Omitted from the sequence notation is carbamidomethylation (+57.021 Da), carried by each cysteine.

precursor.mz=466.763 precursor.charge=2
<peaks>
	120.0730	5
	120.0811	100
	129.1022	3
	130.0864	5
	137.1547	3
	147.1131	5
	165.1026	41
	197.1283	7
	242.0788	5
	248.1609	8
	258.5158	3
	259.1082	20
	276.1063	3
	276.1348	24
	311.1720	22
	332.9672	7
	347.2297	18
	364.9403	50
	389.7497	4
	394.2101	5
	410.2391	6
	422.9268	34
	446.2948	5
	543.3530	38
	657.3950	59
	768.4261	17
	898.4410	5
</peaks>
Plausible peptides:
1. FQNPVVTK [almost certain, 99%]
PTMs: none; Intensity explained: 67%; Precursor neutral mass: 931.511 Da; Residues the ladder does not order: F1-Q2
Fragment assignments:
<peaks>
	120.0730	5 = unknown
	120.0811	100 = Imm-F
	129.1022	3 = y1-H2O
	130.0864	5 = y1-NH3
	137.1547	3 = unknown
	147.1131	5 = y1
	165.1026	41 = unknown
	197.1283	7 = int. PV
	242.0788	5 = unknown
	248.1609	8 = y2
	258.5158	3 = unknown
	259.1082	20 = b2-NH3
	276.1063	3 = unknown
	276.1348	24 = b2
	311.1720	22 = int. NPV
	332.9672	7 = unknown
	347.2297	18 = y3
	364.9403	50 = unknown
	389.7497	4 = unknown
	394.2101	5 = unknown
	410.2391	6 = int. NPVV
	422.9268	34 = unknown
	446.2948	5 = y4
	543.3530	38 = y5
	657.3950	59 = y6
	768.4261	17 = y7-NH3
	898.4410	5 = unknown
</peaks>

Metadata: Sample species: Homo sapiens. Ion dissociation was performed by HCD.